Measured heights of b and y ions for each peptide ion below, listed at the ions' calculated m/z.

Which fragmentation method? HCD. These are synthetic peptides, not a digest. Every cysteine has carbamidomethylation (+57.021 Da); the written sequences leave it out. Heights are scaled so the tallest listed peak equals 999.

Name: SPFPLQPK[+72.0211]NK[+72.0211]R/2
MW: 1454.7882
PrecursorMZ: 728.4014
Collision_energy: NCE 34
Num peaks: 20
175.119 172 y1
185.092 272 b2
332.160 125 b3
375.235 31 y2
393.727 53 y5^2
429.213 44 b4
457.756 16 y6^2
489.278 33 y3
514.298 25 y7^2
542.297 30 b5
562.825 244 y8^2
636.359 78 y9^2
670.356 14 b6
689.394 17 y4
786.447 999 y5
914.505 267 y6
967.525 52 b8
1027.589 182 y7
1124.642 939 y8
1271.711 179 y9

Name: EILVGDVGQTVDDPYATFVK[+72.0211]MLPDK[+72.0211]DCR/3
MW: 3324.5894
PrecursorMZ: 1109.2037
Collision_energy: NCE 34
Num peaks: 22
175.119 233 y1
243.134 890 b2
356.218 999 b3
455.286 362 b4
512.308 62 b5
627.335 423 b6
726.403 434 b7
783.425 103 b8
911.483 221 b9
1012.531 205 b10
1106.497 29 y8
1111.599 82 b11
1226.626 109 b12
1306.613 17 y9
1341.653 464 b13
1438.706 23 b14
1438.717 23 b25^2
1542.239 28 y26^2
1576.246 22 b27^2
1601.769 44 b15
1672.807 33 b16
1773.854 49 b17

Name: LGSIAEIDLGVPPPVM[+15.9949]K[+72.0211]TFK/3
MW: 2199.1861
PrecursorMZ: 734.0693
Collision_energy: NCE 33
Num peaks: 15
147.113 269 y1
171.113 105 b2
258.145 139 b3
294.181 78 y2
298.176 69 y4^2
469.754 238 y7^2
518.281 840 y8^2
566.807 999 y9^2
595.345 80 y4
799.420 111 b8
938.502 408 y7
969.525 96 b10
1035.554 466 y8
1068.594 185 b11
1132.607 397 y9

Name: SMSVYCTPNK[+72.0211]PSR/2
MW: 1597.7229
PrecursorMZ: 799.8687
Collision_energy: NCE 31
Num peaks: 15
175.119 999 y1
219.080 424 b2
306.112 374 b3
359.204 708 y3
385.711 49 y6^2
436.235 52 y7^2
559.320 55 y4
568.244 32 b5
620.770 38 b10^2
673.363 21 y5
690.832 16 y11^2
770.416 973 y6
871.463 443 y7
1240.534 11 b10
1380.658 13 y11

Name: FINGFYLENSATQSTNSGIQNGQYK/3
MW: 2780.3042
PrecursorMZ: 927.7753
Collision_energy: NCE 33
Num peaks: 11
147.113 552 y1
261.160 331 b2
310.176 222 y2
495.256 587 y4
609.299 527 y5
737.358 701 y6
907.463 693 y8
994.495 999 y9
1108.538 656 y10
1209.586 694 y11
1296.618 380 y12

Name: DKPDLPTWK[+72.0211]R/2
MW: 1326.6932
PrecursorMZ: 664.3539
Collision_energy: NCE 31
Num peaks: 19
175.119 285 y1
244.129 337 b2
375.235 51 y2
380.211 68 y5^2
384.200 27 b7^2
436.753 43 y6^2
456.209 130 b4
477.240 49 b8^2
542.793 325 y8^2
561.314 24 y3
569.293 82 b5
606.840 98 y9^2
662.362 37 y4
759.415 927 y5
872.499 426 y6
953.473 27 b8
987.526 143 y7
1084.579 999 y8
1153.589 3 b9

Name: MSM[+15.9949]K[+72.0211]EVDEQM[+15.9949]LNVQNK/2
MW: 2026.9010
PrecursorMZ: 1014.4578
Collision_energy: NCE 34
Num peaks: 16
147.113 278 y1
219.080 130 b2
261.156 999 y2
366.115 365 b3
389.214 625 y3
488.283 755 y4
566.231 355 b4
602.326 549 y5
695.274 503 b5
715.410 423 y6
794.342 229 b6
862.445 191 y7
990.504 158 y8
1234.573 523 y10
1333.642 361 y11
1462.684 164 y12

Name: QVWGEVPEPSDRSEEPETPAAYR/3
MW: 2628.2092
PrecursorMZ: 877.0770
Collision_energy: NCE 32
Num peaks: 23
175.119 493 y1
228.134 229 b2
289.158 105 y5^2
338.182 72 y2
452.730 200 y8^2
471.235 78 b4
517.251 21 y9^2
600.278 178 b5
678.357 24 y6
699.346 99 b6
703.339 99 y12^2
804.368 51 y14^2
852.895 206 y15^2
904.452 164 y8
965.943 999 y17^2
1015.477 230 y18^2
1022.494 43 b9
1033.495 14 y9
1079.998 7 y19^2
1108.509 312 y20^2
1109.526 129 b10
1201.548 340 y21^2
1251.083 103 y22^2